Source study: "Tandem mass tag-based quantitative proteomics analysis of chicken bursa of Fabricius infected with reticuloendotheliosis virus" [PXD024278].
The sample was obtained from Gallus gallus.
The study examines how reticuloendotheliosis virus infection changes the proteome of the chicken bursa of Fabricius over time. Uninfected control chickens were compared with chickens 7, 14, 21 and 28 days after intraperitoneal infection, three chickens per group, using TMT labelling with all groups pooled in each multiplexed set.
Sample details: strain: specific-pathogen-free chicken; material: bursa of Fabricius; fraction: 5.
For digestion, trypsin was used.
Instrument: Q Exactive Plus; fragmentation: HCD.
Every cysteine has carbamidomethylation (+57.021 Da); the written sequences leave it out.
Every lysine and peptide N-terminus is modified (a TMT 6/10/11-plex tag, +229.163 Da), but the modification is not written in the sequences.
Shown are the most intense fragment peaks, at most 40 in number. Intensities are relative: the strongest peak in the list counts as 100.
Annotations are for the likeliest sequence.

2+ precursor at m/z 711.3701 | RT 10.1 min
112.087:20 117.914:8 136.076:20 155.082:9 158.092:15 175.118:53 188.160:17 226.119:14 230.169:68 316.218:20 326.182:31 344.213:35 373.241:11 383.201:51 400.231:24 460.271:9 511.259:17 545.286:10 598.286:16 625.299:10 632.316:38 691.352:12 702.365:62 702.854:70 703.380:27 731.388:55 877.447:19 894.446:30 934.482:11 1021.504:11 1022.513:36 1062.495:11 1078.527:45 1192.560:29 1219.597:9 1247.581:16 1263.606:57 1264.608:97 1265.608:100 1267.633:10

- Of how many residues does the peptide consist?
  The peptide has 12 residues.

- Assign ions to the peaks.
  175.118 y1 | 400.231 y4 | 691.352 y6 | 877.447 y8 | 934.482 y9 | 1021.504 y10 | 511.259 y10++ | 1078.527 y11 | 344.213 b1 | 545.286 b4 | 632.316 b5 | 731.388 b6 | 894.446 b7 | 1022.513 b8 | 158.092 y1-NH3 | 326.182 y3-NH3 | 383.201 y4-NH3 | 1062.495 b9-NH3 | 316.218 a1 | 373.241 a2 | 460.271 a3 | 702.365 parent-H2O++ | 702.854 parent-NH3++ | 155.082 int. GP | 226.119 int. GPA | 112.087 R-NH3 immonium | 136.076 Y immonium | 230.169 whole tag

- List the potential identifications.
  #1 NGSGSVYQGPAR (99%)

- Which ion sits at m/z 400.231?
  The peak at m/z 400.231 comes from y4, that is, the last 4 residues (GPAR), charge 1+.